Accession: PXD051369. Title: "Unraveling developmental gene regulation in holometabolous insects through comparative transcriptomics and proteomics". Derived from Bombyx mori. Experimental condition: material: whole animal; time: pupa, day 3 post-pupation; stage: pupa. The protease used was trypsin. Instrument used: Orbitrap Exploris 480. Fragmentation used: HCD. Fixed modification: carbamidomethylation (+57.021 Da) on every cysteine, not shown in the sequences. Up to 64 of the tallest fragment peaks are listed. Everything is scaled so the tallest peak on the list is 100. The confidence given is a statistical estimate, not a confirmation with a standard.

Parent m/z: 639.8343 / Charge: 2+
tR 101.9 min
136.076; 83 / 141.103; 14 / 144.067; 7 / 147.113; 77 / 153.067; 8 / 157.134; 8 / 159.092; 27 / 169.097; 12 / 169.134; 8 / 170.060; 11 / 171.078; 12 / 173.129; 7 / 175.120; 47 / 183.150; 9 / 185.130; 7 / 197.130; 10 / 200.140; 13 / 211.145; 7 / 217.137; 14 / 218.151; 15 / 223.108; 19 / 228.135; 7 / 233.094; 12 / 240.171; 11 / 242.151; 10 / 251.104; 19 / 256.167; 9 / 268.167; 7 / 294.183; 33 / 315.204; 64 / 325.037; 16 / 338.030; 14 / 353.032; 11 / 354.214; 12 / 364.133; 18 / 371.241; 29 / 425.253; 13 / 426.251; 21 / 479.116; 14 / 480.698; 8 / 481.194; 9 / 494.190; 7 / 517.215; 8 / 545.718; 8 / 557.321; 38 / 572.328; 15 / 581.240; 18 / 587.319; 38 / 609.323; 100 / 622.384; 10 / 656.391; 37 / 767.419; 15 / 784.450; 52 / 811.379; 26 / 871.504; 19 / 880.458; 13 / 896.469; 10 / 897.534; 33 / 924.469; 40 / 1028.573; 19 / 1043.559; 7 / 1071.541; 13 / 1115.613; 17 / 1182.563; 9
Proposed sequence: YSMLQVWPVR, strong
Modifications: none
Chemical formula: C60H91N15O14S
Monoisotopic mass: 1277.6591 Da
Share of listed intensity explained: 37%
Observed mass: 1277.654 Da
Annotation:
136.076; 83 <imm Y> / 141.103; 14 <unassigned> / 144.067; 7 <unassigned> / 147.113; 77 <unassigned> / 153.067; 8 <unassigned> / 157.134; 8 <unassigned> / 159.092; 27 <imm W> / 169.097; 12 <unassigned> / 169.134; 8 <unassigned> / 170.060; 11 <unassigned> / 171.078; 12 <unassigned> / 173.129; 7 <unassigned> / 175.120; 47 <y1> / 183.150; 9 <unassigned> / 185.130; 7 <unassigned> / 197.130; 10 <unassigned> / 200.140; 13 <unassigned> / 211.145; 7 <unassigned> / 217.137; 14 <unassigned> / 218.151; 15 <unassigned> / 223.108; 19 <a2> / 228.135; 7 <unassigned> / 233.094; 12 <b2-H2O> / 240.171; 11 <unassigned> / 242.151; 10 <unassigned> / 251.104; 19 <b2> / 256.167; 9 <unassigned> / 268.167; 7 <unassigned> / 294.183; 33 <unassigned> / 315.204; 64 <unassigned> / 325.037; 16 <unassigned> / 338.030; 14 <unassigned> / 353.032; 11 <unassigned> / 354.214; 12 <y3-NH3> / 364.133; 18 <b3-H2O> / 371.241; 29 <y3> / 425.253; 13 <unassigned> / 426.251; 21 <unassigned> / 479.116; 14 <unassigned> / 480.698; 8 <unassigned> / 481.194; 9 <unassigned> / 494.190; 7 <unassigned> / 517.215; 8 <unassigned> / 545.718; 8 <unassigned> / 557.321; 38 <y4> / 572.328; 15 <unassigned> / 581.240; 18 <unassigned> / 587.319; 38 <unassigned> / 609.323; 100 <unassigned> / 622.384; 10 <unassigned> / 656.391; 37 <y5> / 767.419; 15 <y6-NH3> / 784.450; 52 <y6> / 811.379; 26 <unassigned> / 871.504; 19 <unassigned> / 880.458; 13 <unassigned> / 896.469; 10 <unassigned> / 897.534; 33 <y7> / 924.469; 40 <unassigned> / 1028.573; 19 <y8> / 1043.559; 7 <unassigned> / 1071.541; 13 <unassigned> / 1115.613; 17 <y9> / 1182.563; 9 <unassigned>